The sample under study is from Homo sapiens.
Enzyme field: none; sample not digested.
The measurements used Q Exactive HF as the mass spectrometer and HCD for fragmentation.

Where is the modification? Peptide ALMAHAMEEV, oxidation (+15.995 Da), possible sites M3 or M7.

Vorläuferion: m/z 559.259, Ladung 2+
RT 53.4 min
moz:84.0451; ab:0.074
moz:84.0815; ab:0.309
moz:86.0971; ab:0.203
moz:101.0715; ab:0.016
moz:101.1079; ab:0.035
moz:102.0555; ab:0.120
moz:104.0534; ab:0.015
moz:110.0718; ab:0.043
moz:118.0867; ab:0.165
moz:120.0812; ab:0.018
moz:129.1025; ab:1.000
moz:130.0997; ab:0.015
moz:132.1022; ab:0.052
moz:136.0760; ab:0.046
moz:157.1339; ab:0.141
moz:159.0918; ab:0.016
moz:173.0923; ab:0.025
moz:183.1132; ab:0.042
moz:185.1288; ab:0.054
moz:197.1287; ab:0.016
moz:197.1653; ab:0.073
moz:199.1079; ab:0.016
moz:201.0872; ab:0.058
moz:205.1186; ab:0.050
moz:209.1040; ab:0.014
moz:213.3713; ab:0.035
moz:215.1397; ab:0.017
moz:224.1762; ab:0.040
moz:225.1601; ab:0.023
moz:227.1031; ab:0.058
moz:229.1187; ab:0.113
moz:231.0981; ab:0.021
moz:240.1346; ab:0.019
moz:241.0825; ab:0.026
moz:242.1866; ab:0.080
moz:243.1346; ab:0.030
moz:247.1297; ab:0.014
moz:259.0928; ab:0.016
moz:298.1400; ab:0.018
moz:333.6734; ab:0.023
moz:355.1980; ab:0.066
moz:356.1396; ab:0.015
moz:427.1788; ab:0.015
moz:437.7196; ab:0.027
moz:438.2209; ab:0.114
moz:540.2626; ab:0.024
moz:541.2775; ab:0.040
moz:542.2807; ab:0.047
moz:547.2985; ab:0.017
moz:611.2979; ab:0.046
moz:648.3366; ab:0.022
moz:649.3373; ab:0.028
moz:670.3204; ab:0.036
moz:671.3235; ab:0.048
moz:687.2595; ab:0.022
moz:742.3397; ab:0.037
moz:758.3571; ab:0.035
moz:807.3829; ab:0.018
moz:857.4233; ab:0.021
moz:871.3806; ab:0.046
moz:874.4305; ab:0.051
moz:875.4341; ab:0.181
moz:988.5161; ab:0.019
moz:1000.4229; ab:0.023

site: M3 | peptide: ALM[Oxidation]AHAMEEV. A fit to b5 at 540.2626 and b6 at 611.2979 is obtained with M3 and not with M7.

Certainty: almost certain, 99%
Labelled peaks:
  86.0971 immonium L/I
  118.0867 y1
  157.1339 a2
  102.0555 immonium E
  229.1187 y2-18
  84.0451 immonium E-18
  185.1288 b2
  611.2979 b6
  871.3806 b8
  110.0718 immonium H
  742.3397 b7
  540.2626 b5
  1000.4229 b9
  807.3829 b8-64
  547.2985 b6-64
  427.1788 int(M[Oxidation]AHA)
  356.1396 int(M[Oxidation]AH)
  104.0534 immonium M
  247.1297 y2